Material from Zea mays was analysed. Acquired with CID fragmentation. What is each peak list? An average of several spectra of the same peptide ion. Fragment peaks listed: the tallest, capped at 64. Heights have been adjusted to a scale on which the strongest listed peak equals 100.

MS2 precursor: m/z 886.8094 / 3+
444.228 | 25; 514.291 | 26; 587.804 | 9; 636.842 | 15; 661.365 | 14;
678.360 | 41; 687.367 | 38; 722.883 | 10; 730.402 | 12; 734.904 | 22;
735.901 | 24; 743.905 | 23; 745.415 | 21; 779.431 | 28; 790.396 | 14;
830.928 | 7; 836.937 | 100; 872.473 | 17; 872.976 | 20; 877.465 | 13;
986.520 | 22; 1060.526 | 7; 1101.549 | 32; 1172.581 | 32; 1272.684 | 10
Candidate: IEEGLGPHGLGIVTIADVPEFPELR
Posterior probability: 90%
Mods: none; Matched intensity: 72%; Cleavages seen: 10 of 24; Order not shown by the fragments: I1-G11, I12-V13, P22-R25
Peak annotations:
- 514.291: y_4
- 661.365: y_5 +F
- 790.396: y_6 +E
- 444.228: y_7 2+ +P
- 986.520: y_8 +V
- 1101.549: y_9 +D
- 1172.581: y_10 +A
- 1060.526: b_11
- 1272.684: b_13 +IV
- 636.842: b_13 2+
- 687.367: b_14 2+ +T
- 743.905: b_15 2+ +I
- 779.431: b_16 2+ +A
- 836.937: b_17 2+ +D
- 734.904: b_15-H2O 2+
- 877.465: b_18-H2O 2+